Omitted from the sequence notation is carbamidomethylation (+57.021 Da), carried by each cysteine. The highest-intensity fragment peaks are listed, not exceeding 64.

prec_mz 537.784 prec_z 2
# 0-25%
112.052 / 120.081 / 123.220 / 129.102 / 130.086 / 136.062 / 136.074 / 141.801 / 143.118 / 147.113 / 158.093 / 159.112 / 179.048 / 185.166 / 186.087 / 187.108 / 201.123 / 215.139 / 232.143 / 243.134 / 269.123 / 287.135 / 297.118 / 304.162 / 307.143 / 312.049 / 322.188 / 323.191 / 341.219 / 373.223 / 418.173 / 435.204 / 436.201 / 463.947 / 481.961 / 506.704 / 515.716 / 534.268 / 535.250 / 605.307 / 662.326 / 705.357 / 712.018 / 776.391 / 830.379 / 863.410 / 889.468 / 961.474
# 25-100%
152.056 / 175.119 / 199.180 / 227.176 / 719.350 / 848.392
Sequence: ILEGGAVMER (99%)
Monoisotopic mass: 1073.5539 Da; Explained intensity: 61%; Bonds covered: 9 of 9; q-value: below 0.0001; Protein's organism: Cupriavidus metallidurans; Neutral mass: 1073.553 Da
What each peak is:
y1-NH3 158.093
y1 175.119
int GGA 186.087
a2 199.180
int LE-CO 215.139
b2 227.176
int LE 243.134
y2-NH3 287.135
y2 304.162
y3-NH3 418.173
y3 435.204
y4 534.268
y5 605.307
y6 662.326
y7 719.350
y8-H2O 830.379
y8 848.392
y9 961.474

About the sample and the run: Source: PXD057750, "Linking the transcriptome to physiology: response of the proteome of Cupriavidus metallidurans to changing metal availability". The sample originates from Cupriavidus metallidurans CH34. enzyme=trypsin. The fragmentation method was HCD, and the measurements were made on Orbitrap Exploris 480.